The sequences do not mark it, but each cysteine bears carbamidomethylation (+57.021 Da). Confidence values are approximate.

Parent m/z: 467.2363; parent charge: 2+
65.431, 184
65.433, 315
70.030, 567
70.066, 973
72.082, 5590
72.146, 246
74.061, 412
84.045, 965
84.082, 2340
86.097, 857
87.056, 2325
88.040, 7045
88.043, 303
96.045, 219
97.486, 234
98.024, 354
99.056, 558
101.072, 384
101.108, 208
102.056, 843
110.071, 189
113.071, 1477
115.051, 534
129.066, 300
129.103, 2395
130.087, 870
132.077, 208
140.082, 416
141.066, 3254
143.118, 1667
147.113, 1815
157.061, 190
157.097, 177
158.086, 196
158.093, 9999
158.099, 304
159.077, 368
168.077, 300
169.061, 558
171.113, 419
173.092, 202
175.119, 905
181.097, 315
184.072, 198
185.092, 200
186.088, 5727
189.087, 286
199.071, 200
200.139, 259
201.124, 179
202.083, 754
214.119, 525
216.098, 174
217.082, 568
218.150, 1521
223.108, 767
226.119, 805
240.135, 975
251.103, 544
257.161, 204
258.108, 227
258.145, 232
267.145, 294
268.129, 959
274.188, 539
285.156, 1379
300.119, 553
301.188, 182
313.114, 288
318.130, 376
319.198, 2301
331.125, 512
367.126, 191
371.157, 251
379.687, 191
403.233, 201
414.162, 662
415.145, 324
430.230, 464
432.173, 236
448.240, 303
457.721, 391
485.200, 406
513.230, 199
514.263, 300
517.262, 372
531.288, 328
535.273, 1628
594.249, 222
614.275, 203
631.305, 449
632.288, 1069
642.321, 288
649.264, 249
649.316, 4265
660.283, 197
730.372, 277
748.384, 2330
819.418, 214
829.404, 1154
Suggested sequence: NAVNSETAK, 99%
Modified residues: none
Molecular formula: C37H64N12O16
Precursor mass error: +1.8 ppm
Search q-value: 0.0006
Residues whose order the peaks leave open: none
Labelled peaks:
147.113,y1
218.150,y2
319.198,y3
448.240,y4
535.273,y5
649.316,y6
748.384,y7
819.418,y8
186.088,b2
285.156,b3
129.103,y1-H2O
130.087,y1-NH3
200.139,y2-H2O
201.124,y2-NH3
301.188,y3-H2O
430.230,y4-H2O
517.262,y5-H2O
631.305,y6-H2O
632.288,y6-NH3
730.372,y7-H2O
168.077,b2-H2O
169.061,b2-NH3
267.145,b3-H2O
268.129,b3-NH3
87.056,a1
158.093,a2
257.161,a3
143.118,AV-CO internal
171.113,AV internal
173.092,TA internal
184.072,NS-H2O internal
189.087,SE-CO internal
199.071,SE-H2O internal
202.083,NS internal
214.119,VN internal
217.082,SE internal
300.119,SET-H2O internal
313.114,NSE-H2O internal
318.130,SET internal
331.125,NSE internal
432.173,NSET internal
72.082,imm(V)
74.061,imm(T)
84.045,imm(E-H2O)
84.082,imm(K-NH3)
101.108,imm(K)
102.056,imm(E)

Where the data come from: Experimental condition: organism: Montipora capitata; material: coral tissue and skeletal matrix. Proteins were proteolysed with trypsin. The instrument in this experiment was Q Exactive; ions were fragmented by HCD.